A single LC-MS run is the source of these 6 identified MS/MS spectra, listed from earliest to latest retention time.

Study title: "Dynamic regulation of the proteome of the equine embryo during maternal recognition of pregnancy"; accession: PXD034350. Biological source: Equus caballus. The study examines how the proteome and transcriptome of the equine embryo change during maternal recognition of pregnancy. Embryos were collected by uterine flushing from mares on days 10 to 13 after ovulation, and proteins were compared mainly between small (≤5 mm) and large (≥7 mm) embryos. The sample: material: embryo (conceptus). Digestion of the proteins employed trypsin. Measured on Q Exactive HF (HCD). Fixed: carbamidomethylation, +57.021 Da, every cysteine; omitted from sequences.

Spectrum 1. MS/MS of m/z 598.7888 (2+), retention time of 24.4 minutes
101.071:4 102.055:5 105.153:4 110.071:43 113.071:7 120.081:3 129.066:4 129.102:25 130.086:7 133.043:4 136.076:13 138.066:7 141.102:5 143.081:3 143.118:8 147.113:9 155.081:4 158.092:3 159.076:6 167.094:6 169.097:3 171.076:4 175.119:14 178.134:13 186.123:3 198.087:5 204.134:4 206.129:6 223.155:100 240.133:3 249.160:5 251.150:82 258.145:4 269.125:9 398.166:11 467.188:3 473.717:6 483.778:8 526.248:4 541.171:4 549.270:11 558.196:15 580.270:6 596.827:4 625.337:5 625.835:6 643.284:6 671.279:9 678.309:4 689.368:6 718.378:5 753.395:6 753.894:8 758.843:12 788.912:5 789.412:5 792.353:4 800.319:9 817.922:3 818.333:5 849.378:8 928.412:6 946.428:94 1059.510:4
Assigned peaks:
mz,ion
223.155,a2
946.428,y8
251.150,b2
110.071,imm. H
129.102,y1-H2O
558.196,int(PGNEC)
398.166,int(PGNE)
549.270,y4
269.125,int(PGN)
671.279,int(PGNECI)
147.113,y1
849.378,y7
130.086,y1-NH3
473.717,y8^2
928.412,y8-H2O
102.055,imm. E
258.145,y2-H2O
678.309,y5
155.081,int(PG)
1059.510,y9
792.353,y6
133.043,imm. C(cam)
Peptide call: HLPGNECIEK
Confidence in the match: 0.99
PTMs: only the fixed ones
Elemental formula: C50H81N15O17S

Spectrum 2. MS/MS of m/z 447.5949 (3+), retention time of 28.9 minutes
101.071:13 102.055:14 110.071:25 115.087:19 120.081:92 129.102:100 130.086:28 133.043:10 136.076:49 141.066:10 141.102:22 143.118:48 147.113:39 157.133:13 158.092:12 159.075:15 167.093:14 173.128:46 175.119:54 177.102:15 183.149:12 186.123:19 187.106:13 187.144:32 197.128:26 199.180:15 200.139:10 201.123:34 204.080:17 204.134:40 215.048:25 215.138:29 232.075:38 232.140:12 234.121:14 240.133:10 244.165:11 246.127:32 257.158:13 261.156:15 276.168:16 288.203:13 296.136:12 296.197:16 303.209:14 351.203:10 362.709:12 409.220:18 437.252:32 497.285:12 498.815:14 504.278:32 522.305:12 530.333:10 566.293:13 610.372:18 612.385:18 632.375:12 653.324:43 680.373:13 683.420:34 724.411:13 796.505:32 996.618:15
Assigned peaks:
mz,ion
129.102,y1-H2O
147.113,y1
232.075,b2
683.420,y6
796.505,y7
130.086,y1-NH3
110.071,imm. H
612.385,y5
204.080,a2
996.618,y9
498.815,y9^2
133.043,imm. C(cam)
Peptide call: ACISLLASHLKK
Confidence in the match: 0.99
PTMs: only the fixed ones
Elemental formula: C59H105N17O16S
Taxon: Equus caballus

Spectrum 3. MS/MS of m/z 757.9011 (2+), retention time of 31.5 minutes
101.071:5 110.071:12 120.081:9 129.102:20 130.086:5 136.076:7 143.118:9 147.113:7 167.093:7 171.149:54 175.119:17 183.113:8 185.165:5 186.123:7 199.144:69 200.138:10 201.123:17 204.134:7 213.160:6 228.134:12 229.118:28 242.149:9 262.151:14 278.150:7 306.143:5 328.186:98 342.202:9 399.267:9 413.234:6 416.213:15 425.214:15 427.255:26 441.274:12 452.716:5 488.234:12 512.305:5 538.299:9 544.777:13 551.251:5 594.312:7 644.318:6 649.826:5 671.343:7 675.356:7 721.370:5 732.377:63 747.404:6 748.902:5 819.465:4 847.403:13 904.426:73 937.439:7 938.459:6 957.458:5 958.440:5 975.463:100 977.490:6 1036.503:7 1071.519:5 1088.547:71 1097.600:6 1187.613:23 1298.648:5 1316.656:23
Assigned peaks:
mz,ion
975.463,y9
328.186,b3
904.426,y8
1088.547,y10
199.144,b2
732.377,y6
171.149,a2
229.118,int(VE)
427.255,b4
1187.613,y11
1316.656,y12
175.119,y1
201.123,int(VE-CO)
425.214,y3
262.151,y2
847.403,y7
544.777,y10^2
110.071,imm. H
488.234,y9^2
538.299,y4
342.202,int(EVL)
242.149,int(LAG)
136.076,imm. Y
594.312,y11^2
675.356,y5
213.160,int(VL)
452.716,y8^2
958.440,y9-NH3
748.902,p-H2O^2
649.826,y12-H2O^2
957.458,y9-H2O
1298.648,y12-H2O
1071.519,y10-NH3
185.165,int(VL-CO)
Peptide call: VVEVLAGDGHLYSR
Confidence in the match: 0.99
PTMs: none
Elemental formula: C67H107N19O21
Taxon: Equus caballus

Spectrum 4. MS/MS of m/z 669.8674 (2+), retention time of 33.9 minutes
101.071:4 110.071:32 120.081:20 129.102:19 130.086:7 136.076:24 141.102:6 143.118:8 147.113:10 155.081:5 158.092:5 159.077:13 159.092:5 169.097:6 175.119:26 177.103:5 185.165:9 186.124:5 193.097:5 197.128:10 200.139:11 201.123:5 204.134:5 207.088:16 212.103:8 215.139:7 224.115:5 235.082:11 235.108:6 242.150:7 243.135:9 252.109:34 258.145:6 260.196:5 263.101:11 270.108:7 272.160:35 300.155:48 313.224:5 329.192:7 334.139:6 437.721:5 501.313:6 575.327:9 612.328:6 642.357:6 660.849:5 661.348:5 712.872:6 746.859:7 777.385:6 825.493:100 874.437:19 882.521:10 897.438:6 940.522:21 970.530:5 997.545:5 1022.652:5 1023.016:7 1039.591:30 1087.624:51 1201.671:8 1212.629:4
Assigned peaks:
mz,ion
1087.624,y10
252.109,b2
110.071,imm. H
175.119,y1
120.081,imm. F
235.082,b2-NH3
1201.671,y11
661.348,p-NH3^2
660.849,p-H2O^2
158.092,y1-NH3
224.115,a2
Peptide call: HNPSANILFLGR
Confidence in the match: 0.90
PTMs: none
Elemental formula: C60H95N19O16

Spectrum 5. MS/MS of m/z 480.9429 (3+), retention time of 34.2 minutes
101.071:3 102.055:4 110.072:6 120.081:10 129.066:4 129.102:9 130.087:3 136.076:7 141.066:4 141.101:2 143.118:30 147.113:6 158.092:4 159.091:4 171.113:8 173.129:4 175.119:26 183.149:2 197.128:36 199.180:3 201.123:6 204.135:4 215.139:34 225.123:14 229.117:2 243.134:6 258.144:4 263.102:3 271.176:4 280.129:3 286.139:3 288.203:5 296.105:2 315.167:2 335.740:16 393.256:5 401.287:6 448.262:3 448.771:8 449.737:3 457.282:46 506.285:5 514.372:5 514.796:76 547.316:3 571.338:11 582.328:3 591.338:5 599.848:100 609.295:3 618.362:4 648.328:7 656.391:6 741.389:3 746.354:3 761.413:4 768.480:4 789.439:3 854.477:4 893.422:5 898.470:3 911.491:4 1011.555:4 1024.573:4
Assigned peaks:
mz,ion
599.848,y10^2
514.796,y8^2
457.282,y7^2
215.139,a2
143.118,int(LG-CO)
175.119,y1
335.740,y5^2
225.123,b2-H2O
571.338,y9^2
171.113,int(LG)
448.771,y7-NH3^2
401.287,y3
201.123,int(LD-CO)
243.134,b2
656.391,y11^2
288.203,y2
591.338,y10-NH3^2
506.285,y8-NH3^2
393.256,y6^2
514.372,y4
158.092,y1-NH3
102.055,a1
1011.555,y8-NH3
271.176,y2-NH3
286.139,int(GLD)
101.071,imm. Q
229.117,int(LD)
Peptide call: ELGLDQDRIIIR
Confidence in the match: 0.99
PTMs: none
Elemental formula: C62H109N19O20
Taxon: Equus caballus

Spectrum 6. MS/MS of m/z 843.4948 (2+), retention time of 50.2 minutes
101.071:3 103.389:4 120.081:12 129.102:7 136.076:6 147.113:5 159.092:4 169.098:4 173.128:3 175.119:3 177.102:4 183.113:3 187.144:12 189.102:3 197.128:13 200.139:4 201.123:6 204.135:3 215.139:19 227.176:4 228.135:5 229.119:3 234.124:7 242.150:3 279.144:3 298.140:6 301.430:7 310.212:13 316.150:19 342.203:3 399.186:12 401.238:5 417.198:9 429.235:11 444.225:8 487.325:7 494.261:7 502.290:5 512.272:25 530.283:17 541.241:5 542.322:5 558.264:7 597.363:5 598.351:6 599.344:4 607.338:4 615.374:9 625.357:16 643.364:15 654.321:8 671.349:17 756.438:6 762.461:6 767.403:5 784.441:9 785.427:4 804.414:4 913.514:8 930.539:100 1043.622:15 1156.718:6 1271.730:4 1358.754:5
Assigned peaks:
mz,ion
930.539,y8
512.272,b5-H2O
316.150,int(LSD)
215.139,b2
530.283,b5
671.349,int(PAFQNL)
625.357,b6-H2O
643.364,b6
1043.622,y9
310.212,b3-H2O
197.128,b2-H2O
187.144,a2
120.081,imm. F
429.235,int(LSDL)
615.374,y5
417.198,int(TLSD)
444.225,int(PAFQ)
913.514,y8-NH3
487.325,y4
558.264,int(PAFQN)
129.102,y1-H2O
598.351,y5-NH3
756.438,b7
762.461,y6
1156.718,y10
201.123,int(LS)
298.140,int(LSD-H2O)
1358.754,y12
502.290,a5
147.113,y1
228.135,int(NL)
1271.730,y11
227.176,int(LI)
200.139,int(NL-CO)
169.098,int(PA)
229.119,int(DL)
342.203,int(DLI)
183.113,int(LS-H2O)
173.128,int(LS-CO)
101.071,imm. Q
Peptide call: ITLSDLIPAFQNLLK
Confidence in the match: 0.99
PTMs: none
Elemental formula: C79H132N18O22
Taxon: Equus caballus